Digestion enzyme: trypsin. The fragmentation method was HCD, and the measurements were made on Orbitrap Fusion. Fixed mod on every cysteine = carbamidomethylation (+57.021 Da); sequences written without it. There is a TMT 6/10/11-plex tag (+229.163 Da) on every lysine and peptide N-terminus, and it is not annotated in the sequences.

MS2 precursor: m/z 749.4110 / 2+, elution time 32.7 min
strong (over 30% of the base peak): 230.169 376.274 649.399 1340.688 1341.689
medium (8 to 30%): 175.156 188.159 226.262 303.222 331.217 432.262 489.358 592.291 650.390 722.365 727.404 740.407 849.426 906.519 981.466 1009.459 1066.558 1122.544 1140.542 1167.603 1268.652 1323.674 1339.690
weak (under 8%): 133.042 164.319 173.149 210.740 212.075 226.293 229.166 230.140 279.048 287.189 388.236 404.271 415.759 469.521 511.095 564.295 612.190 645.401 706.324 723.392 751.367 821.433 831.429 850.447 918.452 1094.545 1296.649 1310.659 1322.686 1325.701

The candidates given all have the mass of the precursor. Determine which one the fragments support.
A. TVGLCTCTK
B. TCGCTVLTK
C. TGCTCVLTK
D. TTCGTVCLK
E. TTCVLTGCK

D fits best. Ion types: b and y; matched: 4 for A, 4 for B, 5 for C, 11 for D and 8 for E.

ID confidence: 99%
Assigned peaks: 133.042: imm. C(cam); 230.169: whole tag; 303.222: a1; 331.217: b1; 376.274: y1; 404.271: a2; 432.262: b2; 489.358: y2; 564.295: a3; 592.291: b3; 740.407: p-H2O++; 821.433: a6; 831.429: b6-H2O; 849.426: b6; 906.519: y6; 981.466: a7; 1009.459: b7; 1066.558: y7; 1094.545: a8; 1122.544: b8; 1167.603: y8